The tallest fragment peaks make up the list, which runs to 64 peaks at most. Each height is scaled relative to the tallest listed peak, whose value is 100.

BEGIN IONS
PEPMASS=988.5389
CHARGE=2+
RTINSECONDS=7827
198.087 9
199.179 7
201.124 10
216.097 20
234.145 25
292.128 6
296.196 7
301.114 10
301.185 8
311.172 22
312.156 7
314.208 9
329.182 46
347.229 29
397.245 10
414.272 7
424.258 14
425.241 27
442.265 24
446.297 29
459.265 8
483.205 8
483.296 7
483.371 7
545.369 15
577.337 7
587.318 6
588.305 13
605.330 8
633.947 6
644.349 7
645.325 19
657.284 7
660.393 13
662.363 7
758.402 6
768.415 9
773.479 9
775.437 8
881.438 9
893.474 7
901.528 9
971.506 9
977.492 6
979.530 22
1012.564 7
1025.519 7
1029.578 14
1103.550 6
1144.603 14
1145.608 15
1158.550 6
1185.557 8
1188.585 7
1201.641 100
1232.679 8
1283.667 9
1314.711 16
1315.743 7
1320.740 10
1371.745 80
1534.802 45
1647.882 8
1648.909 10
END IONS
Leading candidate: QSLLYGIGDQQLDVVLSK (prob. 99%)
Precursor error: +0.3 ppm
Protein: Putative translation elongation factor G (CLOSTASPAR_05682, C0D8T3)
Order not shown by the fragments: Q1-S2, S17-K18
Fragment assignments: [(234.145, "y2"), (347.229, "y3"), (446.297, "y4"), (545.369, "y5"), (660.393, "y6"), (773.479, "y7"), (901.528, "y8"), (1029.578, "y9"), (1144.603, "y10"), (1201.641, "y11"), (1314.711, "y12"), (1371.745, "y13"), (1534.802, "y14"), (1647.882, "y15"), (216.097, "b2"), (329.182, "b3"), (442.265, "b4"), (605.330, "b5"), (775.437, "b7"), (1012.564, "y9-NH3"), (198.087, "b2-H2O"), (311.172, "b3-H2O"), (312.156, "b3-NH3"), (424.258, "b4-H2O"), (425.241, "b4-NH3"), (587.318, "b5-H2O"), (588.305, "b5-NH3"), (644.349, "b6-H2O"), (645.325, "b6-NH3"), (758.402, "b7-NH3"), (301.185, "a3"), (414.272, "a4"), (577.337, "a5"), (979.530, "p-H2O++"), (201.124, "internal-SL"), (296.196, "internal-SLL-H2O"), (301.114, "internal-GDQ"), (314.208, "internal-SLL"), (1145.608, "y10 13C")]

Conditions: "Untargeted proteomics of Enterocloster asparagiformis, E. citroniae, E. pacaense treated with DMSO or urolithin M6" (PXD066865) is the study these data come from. Sample details: material: cell lysate; treatment: vehicle (DMSO); time: 4 h. Enzymatic digestion was performed using trypsin. The peptides were measured on Orbitrap Fusion.